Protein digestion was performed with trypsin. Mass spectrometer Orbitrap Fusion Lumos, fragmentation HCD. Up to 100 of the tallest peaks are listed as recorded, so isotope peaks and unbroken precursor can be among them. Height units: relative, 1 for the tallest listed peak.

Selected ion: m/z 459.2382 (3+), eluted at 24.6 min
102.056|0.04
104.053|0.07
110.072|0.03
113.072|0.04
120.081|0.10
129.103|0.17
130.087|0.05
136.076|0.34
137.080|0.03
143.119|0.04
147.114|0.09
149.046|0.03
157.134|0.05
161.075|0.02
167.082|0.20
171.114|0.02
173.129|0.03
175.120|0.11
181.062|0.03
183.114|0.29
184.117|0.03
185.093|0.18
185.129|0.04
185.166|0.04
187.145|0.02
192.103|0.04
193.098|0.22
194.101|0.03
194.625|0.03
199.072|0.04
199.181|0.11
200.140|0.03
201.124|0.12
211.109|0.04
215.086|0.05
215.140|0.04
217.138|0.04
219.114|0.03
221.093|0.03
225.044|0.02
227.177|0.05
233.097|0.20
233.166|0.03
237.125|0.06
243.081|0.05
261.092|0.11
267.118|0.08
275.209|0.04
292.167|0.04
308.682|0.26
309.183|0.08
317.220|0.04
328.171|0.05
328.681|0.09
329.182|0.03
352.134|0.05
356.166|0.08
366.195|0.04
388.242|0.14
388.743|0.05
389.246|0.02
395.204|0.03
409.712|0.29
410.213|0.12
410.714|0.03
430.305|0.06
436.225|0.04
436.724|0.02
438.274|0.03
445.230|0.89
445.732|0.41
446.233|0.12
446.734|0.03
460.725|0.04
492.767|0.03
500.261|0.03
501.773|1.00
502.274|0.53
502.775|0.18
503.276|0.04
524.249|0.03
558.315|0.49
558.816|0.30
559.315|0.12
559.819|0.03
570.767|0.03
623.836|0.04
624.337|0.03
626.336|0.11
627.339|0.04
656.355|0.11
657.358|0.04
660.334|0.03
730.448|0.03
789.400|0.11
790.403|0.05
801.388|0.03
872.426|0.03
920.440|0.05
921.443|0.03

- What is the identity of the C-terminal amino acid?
  Arginine, R.

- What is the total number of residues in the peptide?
  12 amino acid residues.

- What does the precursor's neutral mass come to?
  1374.693 Da, calculated as (m/z − 1.00728) × 3.

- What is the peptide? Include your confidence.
  EMILASDVEGRR
Certainty: very high, 99%

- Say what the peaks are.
  501.773 y9^2+, 445.230 y8^2+, 502.274 y9^2+ iso1, 558.315 y10^2+, 445.732 y8^2+ iso1, 558.816 y10^2+ iso1, 409.712 y7^2+, 308.682 y5^2+, 233.097 a2, 502.775 y9^2+ iso2, 388.242 y3, 559.315 y10^2+ iso2, 446.233 y8^2+ iso2, 410.213 y7^2+ iso1, 175.120 y1, 199.181 IL-CO internal, 261.092 b2, 356.166 b3-H2O, 309.183 y5^2+ iso1, 104.053 imm(M), 157.134 LA-CO internal, 227.177 IL internal, 243.081 b2-H2O, 102.056 a1, 436.225 y8-H2O^2+, 503.276 y9^2+ iso3, 366.195 y6^2+, 623.836 y11^2+, 185.129 LA internal, 500.261 y4-NH3, 410.714 y7^2+ iso2, 559.819 y10^2+ iso3, 194.625 y3^2+, 801.388 y7-NH3, 872.426 y8-NH3, 446.734 y8^2+ iso3, 492.767 y9-H2O^2+, 624.337 y11^2+ iso1, 436.724 y8-H2O^2+ iso1, 389.246 y3 iso1

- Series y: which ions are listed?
  y1, y3, y5, y6, y7, y8, y9, y10 and y11.

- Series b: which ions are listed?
  b2.

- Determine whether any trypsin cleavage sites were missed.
  1, on the C-terminal side of R11.

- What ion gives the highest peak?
  The ion observed at m/z 501.773 is y9^2+. It represents the last 9 residues (LASDVEGRR), charge 2+.